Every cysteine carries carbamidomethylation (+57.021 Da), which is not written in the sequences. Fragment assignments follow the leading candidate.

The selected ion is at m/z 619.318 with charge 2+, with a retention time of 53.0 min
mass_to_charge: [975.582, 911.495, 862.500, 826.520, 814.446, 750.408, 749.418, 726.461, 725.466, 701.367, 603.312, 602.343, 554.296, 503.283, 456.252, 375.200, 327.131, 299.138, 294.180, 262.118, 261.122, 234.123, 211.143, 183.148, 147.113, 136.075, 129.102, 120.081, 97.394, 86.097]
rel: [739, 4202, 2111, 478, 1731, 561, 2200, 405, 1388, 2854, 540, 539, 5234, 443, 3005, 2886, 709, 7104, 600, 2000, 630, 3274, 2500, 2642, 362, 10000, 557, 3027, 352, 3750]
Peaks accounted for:
147.113	y1+ +K
294.180	y2+ +F
554.296	y4+ +PY
701.367	y5+ +F
814.446	y6+ +L
911.495	y7+ +P
456.252	y7++
327.131	b2+ +YY
129.102	y1-H2O+
299.138	a2+
183.148	internal PL-CO
211.143	internal PL
261.122	internal YP
86.097	imm. L/I
120.081	imm. F
136.075	imm. Y
Match: YYPLFPYFK (prob. 0.99)
Mods: none | Calculated mass: 1236.6219 Da | Matched intensity: 73% | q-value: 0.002 | Precursor neutral mass: 1236.621 Da

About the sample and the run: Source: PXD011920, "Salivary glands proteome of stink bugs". Protease: trypsin. Recorded on Q Exactive Plus.